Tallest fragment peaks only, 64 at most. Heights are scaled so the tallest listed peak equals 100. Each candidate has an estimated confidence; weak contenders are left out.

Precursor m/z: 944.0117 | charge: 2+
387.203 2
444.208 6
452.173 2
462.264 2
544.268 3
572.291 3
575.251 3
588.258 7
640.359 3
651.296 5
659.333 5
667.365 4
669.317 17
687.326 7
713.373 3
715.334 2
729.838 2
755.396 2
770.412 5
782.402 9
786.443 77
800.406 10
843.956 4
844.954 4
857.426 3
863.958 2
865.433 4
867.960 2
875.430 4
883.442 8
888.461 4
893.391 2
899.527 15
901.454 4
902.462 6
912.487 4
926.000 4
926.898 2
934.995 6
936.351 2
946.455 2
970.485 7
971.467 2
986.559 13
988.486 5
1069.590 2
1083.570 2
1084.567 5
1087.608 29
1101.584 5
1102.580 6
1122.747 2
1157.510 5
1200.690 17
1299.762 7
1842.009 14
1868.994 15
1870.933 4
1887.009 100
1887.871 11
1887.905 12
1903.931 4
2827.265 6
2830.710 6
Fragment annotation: 462.264 y4, 786.443 y7 +PLN, 899.527 y8 +L, 986.559 y9 +S, 1087.608 y10 +T, 1200.690 y11 +L, 1299.762 y12 +V, 843.956 y16++, 444.208 b4, 588.258 b6 +GS, 687.326 b7 +V, 800.406 b8 +L, 901.454 b9 +T, 988.486 b10 +S, 1101.584 b11 +L, 1069.590 y10-H2O, 669.317 b7-H2O, 782.402 b8-H2O, 883.442 b9-H2O, 970.485 b10-H2O, 971.467 b10-NH3, 1083.570 b11-H2O, 1084.567 b11-NH3, 659.333 a7, 934.995 p-H2O++, 1887.009 p, 1102.580 b11 isotope
Peptide call: LSQDGSVLTSLPLNSLSR
Reliability: confident
Could also be: none in contention
PTMs: none
Theoretical neutral mass: 1886.0109 Da
Mass error: -1.1 ppm
Share of listed intensity explained: 69%
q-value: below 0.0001
Measured neutral mass: 1886.009 Da
Order not fixed by the main ion series: L1-S2, Q3-D4, G5-S6, P12-N14, S15-R18

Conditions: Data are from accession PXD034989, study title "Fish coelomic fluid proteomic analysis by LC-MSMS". Enzymatic digestion was performed using trypsin. Which instrument? timsTOF Pro.